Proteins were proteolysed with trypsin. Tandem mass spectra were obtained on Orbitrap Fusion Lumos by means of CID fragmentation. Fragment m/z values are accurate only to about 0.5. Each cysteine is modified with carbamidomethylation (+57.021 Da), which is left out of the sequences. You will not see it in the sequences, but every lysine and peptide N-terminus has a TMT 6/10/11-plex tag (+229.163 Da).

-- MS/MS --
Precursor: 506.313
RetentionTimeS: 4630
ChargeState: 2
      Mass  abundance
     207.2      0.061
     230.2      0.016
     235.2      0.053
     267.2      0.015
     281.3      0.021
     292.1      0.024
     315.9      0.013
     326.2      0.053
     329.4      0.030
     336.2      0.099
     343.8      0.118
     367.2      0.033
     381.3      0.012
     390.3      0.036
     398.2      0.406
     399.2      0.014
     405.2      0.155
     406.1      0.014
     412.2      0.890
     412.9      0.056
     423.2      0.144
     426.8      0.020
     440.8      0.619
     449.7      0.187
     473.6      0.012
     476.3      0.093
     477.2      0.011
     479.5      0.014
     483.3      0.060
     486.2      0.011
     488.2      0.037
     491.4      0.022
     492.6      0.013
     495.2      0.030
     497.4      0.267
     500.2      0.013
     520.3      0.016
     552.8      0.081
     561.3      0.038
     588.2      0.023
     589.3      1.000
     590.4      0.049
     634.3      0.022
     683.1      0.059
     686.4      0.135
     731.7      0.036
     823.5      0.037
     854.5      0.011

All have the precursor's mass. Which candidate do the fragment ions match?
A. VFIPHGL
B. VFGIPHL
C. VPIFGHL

A: VFIPHGL. Matches (b and y ions) = 10 for A, 5 for B and 6 for C.

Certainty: very strong, 99%
Assigned peaks: 326.2 y3, 423.2 y4, 329.4 b1, 476.3 b2, 589.3 b3, 686.4 b4, 823.5 b5, 412.2 b5^2, 440.8 b6^2, 405.2 y4-H2O, 561.3 a3, 497.4 parent-H2O^2, 406.1 y4-H2O 13C, 477.2 b2 13C, 590.4 b3 13C